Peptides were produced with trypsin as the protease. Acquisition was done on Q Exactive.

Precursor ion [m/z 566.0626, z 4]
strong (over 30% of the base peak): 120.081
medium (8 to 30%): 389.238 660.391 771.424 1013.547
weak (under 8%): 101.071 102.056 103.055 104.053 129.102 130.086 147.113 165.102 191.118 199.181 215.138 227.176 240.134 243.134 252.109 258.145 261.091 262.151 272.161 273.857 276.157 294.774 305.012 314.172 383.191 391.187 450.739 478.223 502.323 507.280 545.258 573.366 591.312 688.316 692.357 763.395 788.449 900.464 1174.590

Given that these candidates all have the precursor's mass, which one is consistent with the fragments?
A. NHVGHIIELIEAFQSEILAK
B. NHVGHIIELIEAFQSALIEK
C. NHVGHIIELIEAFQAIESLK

Option: B; peptide: NHVGHIIELIEAFQSALIEK. Matches (b and y ions) = 11 for A, 14 for B and 10 for C.

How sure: 0.99
Fragment assignments: Imm-Q at 101.07 | Imm-E at 102.06 | Imm-F at 120.08 | y1-H2O+ at 129.10 | y1-NH3+ at 130.09 | y1+ at 147.11 | II-CO internal at 199.18 | IE-CO internal at 215.14 | II internal at 227.18 | IE internal at 243.13 | b2+ at 252.11 | y2-H2O+ at 258.15 | SAL internal at 272.16 | y2+ at 276.16 | IEA internal at 314.17 | y3+ at 389.24 | b8++ at 450.74 | y4+ at 502.32 | b9++ at 507.28 | b5+ at 545.26 | y5+ at 573.37 | y6+ at 660.39 | b7+ at 771.42 | y7+ at 788.45 | b8+ at 900.46 | b9+ at 1013.55